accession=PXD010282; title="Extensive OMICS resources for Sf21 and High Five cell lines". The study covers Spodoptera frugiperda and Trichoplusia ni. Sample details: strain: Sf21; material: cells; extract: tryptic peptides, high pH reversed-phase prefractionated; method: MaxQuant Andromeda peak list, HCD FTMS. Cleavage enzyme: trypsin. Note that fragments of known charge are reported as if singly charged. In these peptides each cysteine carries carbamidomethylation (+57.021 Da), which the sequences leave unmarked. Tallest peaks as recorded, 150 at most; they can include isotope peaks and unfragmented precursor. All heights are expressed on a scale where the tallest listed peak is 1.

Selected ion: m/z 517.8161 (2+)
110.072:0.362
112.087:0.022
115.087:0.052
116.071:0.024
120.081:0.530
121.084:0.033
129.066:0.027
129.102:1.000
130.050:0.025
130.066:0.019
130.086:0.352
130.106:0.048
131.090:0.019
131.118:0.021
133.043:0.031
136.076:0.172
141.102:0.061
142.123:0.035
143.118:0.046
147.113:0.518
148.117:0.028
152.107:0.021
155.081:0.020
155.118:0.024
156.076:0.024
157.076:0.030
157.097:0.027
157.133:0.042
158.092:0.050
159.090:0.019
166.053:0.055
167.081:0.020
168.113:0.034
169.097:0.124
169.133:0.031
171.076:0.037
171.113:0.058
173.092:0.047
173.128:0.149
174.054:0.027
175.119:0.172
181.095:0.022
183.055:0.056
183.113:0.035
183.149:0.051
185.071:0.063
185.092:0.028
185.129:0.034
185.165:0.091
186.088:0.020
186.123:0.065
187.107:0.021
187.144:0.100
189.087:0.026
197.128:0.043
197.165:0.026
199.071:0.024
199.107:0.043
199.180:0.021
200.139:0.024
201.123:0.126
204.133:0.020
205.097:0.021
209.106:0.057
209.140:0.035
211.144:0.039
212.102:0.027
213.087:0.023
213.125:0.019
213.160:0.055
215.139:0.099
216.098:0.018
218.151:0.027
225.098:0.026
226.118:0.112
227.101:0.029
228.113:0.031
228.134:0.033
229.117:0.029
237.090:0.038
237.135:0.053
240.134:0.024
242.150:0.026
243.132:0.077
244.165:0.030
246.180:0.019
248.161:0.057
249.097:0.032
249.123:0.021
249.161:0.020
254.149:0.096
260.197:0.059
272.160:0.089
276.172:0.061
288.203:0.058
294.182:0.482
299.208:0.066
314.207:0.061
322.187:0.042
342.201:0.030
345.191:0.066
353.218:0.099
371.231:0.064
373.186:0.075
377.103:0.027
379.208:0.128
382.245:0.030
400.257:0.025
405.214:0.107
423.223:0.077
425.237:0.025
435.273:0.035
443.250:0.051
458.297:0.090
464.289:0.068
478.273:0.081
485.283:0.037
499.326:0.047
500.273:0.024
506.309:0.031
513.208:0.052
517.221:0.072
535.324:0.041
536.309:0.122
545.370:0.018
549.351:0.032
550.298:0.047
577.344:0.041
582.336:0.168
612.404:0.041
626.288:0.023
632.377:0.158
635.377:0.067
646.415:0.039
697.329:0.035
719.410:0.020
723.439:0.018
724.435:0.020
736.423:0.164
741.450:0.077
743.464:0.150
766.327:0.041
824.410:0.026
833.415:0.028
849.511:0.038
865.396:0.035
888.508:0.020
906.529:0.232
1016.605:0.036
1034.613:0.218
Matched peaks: {"147.113": "y(1)", "294.182": "y(2)", "423.223": "y(3)", "536.309": "y(4)", "635.377": "y(5)", "736.423": "y(6)", "849.511": "y(7)", "906.529": "y(8)", "186.123": "b(2)", "299.208": "b(3)", "400.257": "b(4)", "499.326": "b(5)", "612.404": "b(6)", "741.450": "b(7)", "371.231": "b(7) 2+", "888.508": "b(8)", "129.102": "y(1)-H2O", "130.086": "y(1)-NH3", "276.172": "y(2)-H2O", "405.214": "y(3)-H2O", "168.113": "b(2)-H2O", "169.097": "b(2)-NH3", "382.245": "b(4)-H2O", "723.439": "b(7)-H2O", "254.149": "internal GIT-H2O", "272.160": "internal GIT", "314.207": "internal ITV", "342.201": "internal VLE", "443.250": "internal TVLE", "120.081": "imm(F)", "121.084": "imm(F) M+1", "131.090": "y(1)-NH3 M+1", "148.117": "y(1) M+1"}
Possible peptides: {"KGITVLEFK": 0.99}
Formula: C49H83N11O13
Theoretical neutral mass: 1033.6172 Da
Mass error: +0.4 ppm
Bond coverage: 8 of 8
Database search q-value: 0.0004